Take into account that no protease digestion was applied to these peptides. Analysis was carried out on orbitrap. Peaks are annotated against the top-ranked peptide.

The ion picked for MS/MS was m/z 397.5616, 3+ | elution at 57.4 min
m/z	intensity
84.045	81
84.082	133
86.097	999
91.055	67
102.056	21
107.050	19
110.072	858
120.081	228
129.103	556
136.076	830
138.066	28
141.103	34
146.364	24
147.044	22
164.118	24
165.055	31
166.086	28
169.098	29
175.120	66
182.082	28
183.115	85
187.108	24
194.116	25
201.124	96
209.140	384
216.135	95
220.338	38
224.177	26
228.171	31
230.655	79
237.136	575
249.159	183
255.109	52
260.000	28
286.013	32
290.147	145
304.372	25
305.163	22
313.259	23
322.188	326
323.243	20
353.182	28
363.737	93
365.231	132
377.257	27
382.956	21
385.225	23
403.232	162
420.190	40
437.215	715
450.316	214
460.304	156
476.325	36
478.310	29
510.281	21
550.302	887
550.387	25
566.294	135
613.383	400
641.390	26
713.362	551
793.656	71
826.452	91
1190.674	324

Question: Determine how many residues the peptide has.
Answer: Residues: 9.

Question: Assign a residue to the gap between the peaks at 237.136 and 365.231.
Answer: The gap is 128.095, which matches lysine (K), residue mass 128.095.

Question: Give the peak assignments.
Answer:
166.086,y(1) +F
322.188,y(2) +R
437.215,y(3) +D
550.302,y(4) +I
713.362,y(5) +Y
826.452,y(6) +I
237.136,b(2) +HV
365.231,b(3) +K
478.310,b(4) +I
305.163,y(2)-NH3
420.190,y(3)-NH3
460.304,b(4)-H2O
230.655,b(4)-H2O^2
209.140,a(2)
1190.674,precursor
228.171,internal-VK
84.082,imm(K-NH3)
86.097,imm(L/I)
110.072,imm(H)
120.081,imm(F)
136.076,imm(Y)

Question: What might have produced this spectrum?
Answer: HVKIYIDRF
Probability correct: 99%